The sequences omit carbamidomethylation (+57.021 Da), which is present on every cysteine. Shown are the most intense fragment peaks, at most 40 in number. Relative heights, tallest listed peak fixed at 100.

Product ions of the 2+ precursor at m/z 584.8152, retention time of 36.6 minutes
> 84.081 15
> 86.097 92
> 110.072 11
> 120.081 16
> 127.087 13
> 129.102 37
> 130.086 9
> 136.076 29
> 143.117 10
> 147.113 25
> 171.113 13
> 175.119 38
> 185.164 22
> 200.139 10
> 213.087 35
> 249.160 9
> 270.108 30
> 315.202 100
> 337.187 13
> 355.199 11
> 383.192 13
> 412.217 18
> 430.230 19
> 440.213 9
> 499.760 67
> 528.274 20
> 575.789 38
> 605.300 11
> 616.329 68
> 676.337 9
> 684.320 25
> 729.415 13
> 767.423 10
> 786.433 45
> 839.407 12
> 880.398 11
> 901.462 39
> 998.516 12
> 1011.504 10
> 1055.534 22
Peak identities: 84.081 [immonium K-NH3] | 86.097 [immonium L/I] | 129.102 [y1-H2O] | 130.086 [y1-NH3] | 143.117 [a2] | 147.113 [y1] | 171.113 [b2] | 200.139 [y2-H2O] | 213.087 [internal PD] | 270.108 [internal GPD] | 315.202 [y3] | 355.199 [a4] | 383.192 [b4] | 412.217 [y4-H2O] | 430.230 [y4] | 440.213 [b5] | 499.760 [y10++] | 528.274 [y11++] | 616.329 [y6] | 729.415 [y7] | 786.433 [y8] | 901.462 [y9] | 998.516 [y10] | 1055.534 [y11]
Peptide call: LGPDGISVDPAK [confident]
Elemental formula: C51H85N13O18
Monoisotopic mass: 1167.6136 Da
Share of listed intensity explained: 73%
Backbone bonds with an ion: 9 of 11
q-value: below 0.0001
Species: Amycolatopsis mediterranei
Neutral mass: 1167.616 Da
Order not fixed by the main ion series: S7-V8, P10-A11

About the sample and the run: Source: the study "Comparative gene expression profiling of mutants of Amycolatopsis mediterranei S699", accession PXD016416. Derived from Amycolatopsis mediterranei S699. Sample conditions: material: cells. The peptides come from proteins digested with trypsin. Instrument | Q Exactive.